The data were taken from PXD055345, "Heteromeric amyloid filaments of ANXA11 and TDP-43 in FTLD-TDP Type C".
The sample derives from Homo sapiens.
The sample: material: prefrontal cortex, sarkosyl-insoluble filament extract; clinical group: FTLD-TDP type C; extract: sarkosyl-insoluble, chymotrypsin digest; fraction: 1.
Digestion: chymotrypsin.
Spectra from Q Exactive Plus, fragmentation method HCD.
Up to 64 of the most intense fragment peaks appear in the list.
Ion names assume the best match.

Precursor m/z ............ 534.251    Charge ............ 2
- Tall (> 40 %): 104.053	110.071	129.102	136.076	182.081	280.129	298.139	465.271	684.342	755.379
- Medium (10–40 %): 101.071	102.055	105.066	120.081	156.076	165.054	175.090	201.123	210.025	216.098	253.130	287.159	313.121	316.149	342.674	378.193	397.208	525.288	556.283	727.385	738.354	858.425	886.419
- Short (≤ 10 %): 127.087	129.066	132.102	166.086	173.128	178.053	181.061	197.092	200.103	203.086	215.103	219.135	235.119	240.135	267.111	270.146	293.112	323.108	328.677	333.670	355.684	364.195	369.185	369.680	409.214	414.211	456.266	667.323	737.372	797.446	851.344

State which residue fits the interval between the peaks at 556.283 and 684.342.
Measured gap 128.059 versus residue mass 128.059: a match to glutamine (Q).

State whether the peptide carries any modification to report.
Nope.

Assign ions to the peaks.
m/z 101.071: a1
m/z 102.055: imm(E)
m/z 104.053: imm(M)
m/z 136.076: imm(Y)
m/z 175.090: int(AM-CO)
m/z 182.081: y1
m/z 200.103: int(AQ)
m/z 203.086: int(AM)
m/z 313.121: y2
m/z 333.670: b6-H2O 2+
m/z 342.674: b6 2+
m/z 369.185: b7-H2O 2+
m/z 369.680: b7-NH3 2+
m/z 378.193: b7 2+
m/z 414.211: b3
m/z 556.283: b5
m/z 684.342: b6
m/z 727.385: a7
m/z 737.372: b7-H2O
m/z 738.354: b7-NH3
m/z 755.379: b7
m/z 858.425: a8
m/z 886.419: b8

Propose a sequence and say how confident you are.
QREAAQAMY - very strong, 99%

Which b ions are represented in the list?
b3, b5, b6, b7 and b8.